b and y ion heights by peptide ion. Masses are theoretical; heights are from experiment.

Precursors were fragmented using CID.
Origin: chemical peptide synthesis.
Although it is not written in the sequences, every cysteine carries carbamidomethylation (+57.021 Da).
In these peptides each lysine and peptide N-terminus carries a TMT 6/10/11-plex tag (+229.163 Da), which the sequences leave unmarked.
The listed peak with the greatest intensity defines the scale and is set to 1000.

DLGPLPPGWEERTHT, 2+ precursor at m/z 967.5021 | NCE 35
• 345.197 — 390 = b1
• 458.281 — 260 = b2
• 514.273 — 80 = y4
• 515.303 — 260 = b3
• 556.760 — 10 = y9(2+)
• 605.286 — 70 = y10(2+)
• 612.355 — 160 = b4
• 643.316 — 140 = y5
• 710.354 — 20 = y12(2+)
• 725.440 — 760 = b5
• 738.865 — 20 = y13(2+)
• 772.358 — 50 = y6
• 788.920 — 170 = b12(2+)
• 795.407 — 150 = y14(2+)
• 822.492 — 90 = b6
• 839.444 — 110 = b13(2+)
• 907.973 — 1000 = b14(2+)
• 919.545 — 40 = b7
• 958.438 — 130 = y7
• 976.567 — 20 = b8
• 1015.459 — 110 = y8
• 1112.512 — 130 = y9
• 1162.646 — 70 = b9
• 1209.565 — 840 = y10
• 1291.688 — 150 = b10
• 1322.649 — 20 = y11
• 1419.702 — 170 = y12
• 1420.731 — 220 = b11
• 1476.723 — 150 = y13
• 1589.807 — 160 = y14
• 1677.880 — 10 = b13

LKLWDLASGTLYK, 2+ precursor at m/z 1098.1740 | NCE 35
• 343.254 — 33 = b1
• 376.276 — 315 = y1
• 539.339 — 185 = y2
• 541.326 — 22 = y8(2+)
• 614.397 — 22 = b6(2+)
• 649.915 — 33 = b7(2+)
• 652.423 — 98 = y3
• 693.431 — 22 = b8(2+)
• 700.512 — 348 = b2
• 721.942 — 33 = b9(2+)
• 748.422 — 22 = y11(2+)
• 753.471 — 76 = y4
• 772.466 — 141 = b10(2+)
• 810.492 — 174 = y5
• 813.596 — 337 = b3
• 829.008 — 109 = b11(2+)
• 897.524 — 326 = y6
• 910.540 — 76 = b12(2+)
• 927.050 — 207 = y12(2+)
• 968.561 — 239 = y7
• 999.676 — 217 = b4
• 1081.646 — 815 = y8
• 1114.703 — 1000 = b5
• 1196.672 — 174 = y9
• 1227.786 — 163 = b6
• 1298.824 — 196 = b7
• 1382.752 — 217 = y10
• 1385.856 — 98 = b8
• 1442.877 — 33 = b9
• 1495.836 — 163 = y11
• 1543.925 — 54 = b10
• 1657.009 — 76 = b11
• 1820.072 — 109 = b12
• 1853.094 — 33 = y12

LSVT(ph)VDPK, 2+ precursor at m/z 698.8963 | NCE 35
• 343.254 — 40 = b1
• 344.216 — 10 = y4(2+)
• 376.276 — 70 = y1
• 430.286 — 20 = b2
• 473.328 — 1000 = y2
• 529.355 — 40 = b3
• 588.355 — 50 = y3
• 687.424 — 80 = y4
• 809.437 — 30 = b5
• 924.464 — 430 = b6
• 1054.538 — 10 = y7

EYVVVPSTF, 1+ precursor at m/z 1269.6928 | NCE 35
• 359.213 — 30 = b1
• 522.276 — 240 = b2
• 621.345 — 490 = b3
• 720.413 — 840 = b4
• 819.481 — 1000 = b5
• 916.534 — 20 = b6
• 1003.566 — 40 = b7
• 1104.614 — 80 = b8

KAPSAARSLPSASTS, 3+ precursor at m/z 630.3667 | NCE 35
• 207.098 — 30 = y2
• 294.130 — 70 = y3
• 329.736 — 120 = b2(2+)
• 378.263 — 10 = b3(2+)
• 421.779 — 30 = b4(2+)
• 457.297 — 40 = b5(2+)
• 492.816 — 30 = b6(2+)
• 549.251 — 140 = y6
• 567.791 — 50 = y12(2+)
• 570.866 — 110 = b7(2+)
• 587.428 — 60 = b1
• 614.382 — 130 = b8(2+)
• 658.465 — 30 = b2
• 662.336 — 170 = y7
• 670.924 — 270 = b9(2+)
• 719.451 — 20 = b10(2+)
• 749.368 — 70 = y8
• 755.518 — 40 = b3
• 762.967 — 190 = b11(2+)
• 798.485 — 680 = b12(2+)
• 842.550 — 1000 = b4
• 892.525 — 100 = b14(2+)
• 976.506 — 20 = y10
• 1047.543 — 10 = y11
• 1231.628 — 80 = y13
• 1302.665 — 20 = y14

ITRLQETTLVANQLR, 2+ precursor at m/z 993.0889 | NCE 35
• 343.254 — 110 = b1
• 416.262 — 30 = y3
• 444.302 — 40 = b2
• 530.305 — 30 = y4
• 536.322 — 20 = b7(2+)
• 572.820 — 20 = y10(2+)
• 586.845 — 80 = b8(2+)
• 600.403 — 120 = b3
• 601.342 — 140 = y5
• 643.388 — 110 = b9(2+)
• 692.922 — 280 = b10(2+)
• 700.410 — 90 = y6
• 713.487 — 60 = b4
• 728.440 — 160 = b11(2+)
• 771.442 — 70 = y13(2+)
• 785.462 — 280 = b12(2+)
• 813.494 — 170 = y7
• 821.965 — 90 = y14(2+)
• 841.546 — 200 = b5
• 849.491 — 430 = b13(2+)
• 906.033 — 250 = b14(2+)
• 914.542 — 440 = y8
• 970.588 — 1000 = b6
• 1015.589 — 450 = y9
• 1071.636 — 60 = b7
• 1144.632 — 120 = y10
• 1172.684 — 70 = b8
• 1272.691 — 160 = y11
• 1285.768 — 120 = b9
• 1384.836 — 210 = b10
• 1385.775 — 360 = y12
• 1455.873 — 120 = b11
• 1541.876 — 30 = y13
• 1569.916 — 90 = b12
• 1642.923 — 20 = y14
• 1697.975 — 60 = b13
• 1811.059 — 240 = b14